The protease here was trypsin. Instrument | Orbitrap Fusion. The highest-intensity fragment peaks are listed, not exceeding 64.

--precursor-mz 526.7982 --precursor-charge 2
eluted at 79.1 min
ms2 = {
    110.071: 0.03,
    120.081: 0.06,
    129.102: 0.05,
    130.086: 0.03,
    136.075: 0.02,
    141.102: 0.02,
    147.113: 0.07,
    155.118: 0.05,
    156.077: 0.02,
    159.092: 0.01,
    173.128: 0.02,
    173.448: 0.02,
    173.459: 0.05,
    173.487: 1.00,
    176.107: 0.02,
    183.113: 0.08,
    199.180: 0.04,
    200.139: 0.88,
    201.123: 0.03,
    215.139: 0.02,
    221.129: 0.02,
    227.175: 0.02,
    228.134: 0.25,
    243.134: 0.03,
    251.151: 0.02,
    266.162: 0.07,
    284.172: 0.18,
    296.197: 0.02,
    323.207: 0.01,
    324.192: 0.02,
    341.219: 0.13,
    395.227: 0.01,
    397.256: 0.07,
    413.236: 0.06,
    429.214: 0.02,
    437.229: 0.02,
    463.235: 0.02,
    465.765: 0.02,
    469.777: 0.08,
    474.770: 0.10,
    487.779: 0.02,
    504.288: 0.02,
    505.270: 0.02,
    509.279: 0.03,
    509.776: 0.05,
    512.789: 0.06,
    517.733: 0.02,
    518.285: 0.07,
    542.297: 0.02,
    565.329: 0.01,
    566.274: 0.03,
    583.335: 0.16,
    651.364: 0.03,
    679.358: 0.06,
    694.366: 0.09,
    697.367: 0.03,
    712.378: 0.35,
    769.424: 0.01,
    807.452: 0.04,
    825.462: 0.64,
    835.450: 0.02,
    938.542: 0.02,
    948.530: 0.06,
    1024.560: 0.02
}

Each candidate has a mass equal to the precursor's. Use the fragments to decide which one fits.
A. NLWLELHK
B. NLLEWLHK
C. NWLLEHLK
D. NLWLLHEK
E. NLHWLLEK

The peptide is NLLEWLHK (B). Totals of matched b and y ions: 9 for A, 12 for B, 4 for C, 6 for D and 6 for E.

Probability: 0.99
Identified fragments: {"immonium H": 110.071, "y1-H2O": 129.102, "y1-NH3": 130.086, "y1": 147.113, "immonium W": 159.092, "int(LL-CO)": 199.180, "a2": 200.139, "int(LE-CO)": 215.139, "int(LL)": 227.175, "b2": 228.134, "int(LE)": 243.134, "int(LH)": 251.151, "y2-H2O": 266.162, "y2": 284.172, "b3-H2O": 323.207, "b3-NH3": 324.192, "b3": 341.219, "y3": 397.256, "y6^2": 413.236, "int(LEW)": 429.214, "int(WLH)": 437.229, "y7^2": 469.777, "precursor-NH3^2": 518.285, "int(LLEW)": 542.297, "y4-H2O": 565.329, "int(EWLH)": 566.274, "y4": 583.335, "y5-H2O": 694.366, "y5": 712.378, "b6": 769.424, "y6-H2O": 807.452, "y6": 825.462, "y7": 938.542}